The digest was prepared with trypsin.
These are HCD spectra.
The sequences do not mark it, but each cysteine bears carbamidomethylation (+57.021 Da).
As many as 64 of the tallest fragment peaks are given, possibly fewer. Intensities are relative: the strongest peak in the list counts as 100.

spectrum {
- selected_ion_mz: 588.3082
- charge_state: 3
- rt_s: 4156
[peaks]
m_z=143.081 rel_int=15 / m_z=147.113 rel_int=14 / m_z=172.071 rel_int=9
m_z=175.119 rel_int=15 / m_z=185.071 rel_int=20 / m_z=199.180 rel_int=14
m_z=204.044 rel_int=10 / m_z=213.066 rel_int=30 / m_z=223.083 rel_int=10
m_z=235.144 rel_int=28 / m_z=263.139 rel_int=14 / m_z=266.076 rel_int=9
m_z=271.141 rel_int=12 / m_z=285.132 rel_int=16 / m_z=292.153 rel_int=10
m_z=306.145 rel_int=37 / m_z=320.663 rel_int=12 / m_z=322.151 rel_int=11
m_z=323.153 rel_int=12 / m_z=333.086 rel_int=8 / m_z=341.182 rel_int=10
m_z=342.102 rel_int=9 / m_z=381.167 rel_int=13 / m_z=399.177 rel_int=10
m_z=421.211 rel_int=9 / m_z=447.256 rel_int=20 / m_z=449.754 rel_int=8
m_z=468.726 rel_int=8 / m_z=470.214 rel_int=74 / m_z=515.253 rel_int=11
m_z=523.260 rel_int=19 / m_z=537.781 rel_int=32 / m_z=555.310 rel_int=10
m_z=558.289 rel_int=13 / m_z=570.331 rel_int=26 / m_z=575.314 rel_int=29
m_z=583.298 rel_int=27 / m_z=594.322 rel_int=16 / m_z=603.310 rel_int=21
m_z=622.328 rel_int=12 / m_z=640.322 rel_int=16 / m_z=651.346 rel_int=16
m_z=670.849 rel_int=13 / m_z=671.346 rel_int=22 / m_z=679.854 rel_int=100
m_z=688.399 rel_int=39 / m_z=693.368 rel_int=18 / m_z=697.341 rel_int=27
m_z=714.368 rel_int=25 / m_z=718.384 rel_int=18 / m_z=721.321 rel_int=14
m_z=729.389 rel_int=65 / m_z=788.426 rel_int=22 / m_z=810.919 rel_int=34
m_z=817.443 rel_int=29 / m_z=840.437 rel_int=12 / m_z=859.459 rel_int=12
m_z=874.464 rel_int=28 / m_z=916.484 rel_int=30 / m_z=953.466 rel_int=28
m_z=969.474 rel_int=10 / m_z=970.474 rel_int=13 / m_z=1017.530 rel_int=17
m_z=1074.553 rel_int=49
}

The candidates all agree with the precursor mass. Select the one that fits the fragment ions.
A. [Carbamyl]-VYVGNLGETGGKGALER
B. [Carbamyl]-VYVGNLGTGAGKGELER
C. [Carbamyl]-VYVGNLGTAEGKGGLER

B, sequence [Carbamyl]-VYVGNLGTGAGKGELER. Count of matched b and y ions: 11 for A, 15 for B and 12 for C.

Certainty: 99%
Assignments: 679.85 = y14++, 729.39 = y15++, 1074.55 = y11+, 306.15 = b2+, 810.92 = y16++, 537.78 = y11++, 916.48 = y9+, 235.14 = internal YV-CO, 788.43 = y7+, 671.35 = b6-H2O+, 603.31 = y5+, 1017.53 = y10+, 594.32 = y12++, 651.35 = y13++, 143.08 = b1+, 175.12 = y1+, 263.14 = internal YV, 670.85 = y14-H2O++, 859.46 = y8+, 271.14 = internal VGN, 172.07 = internal GN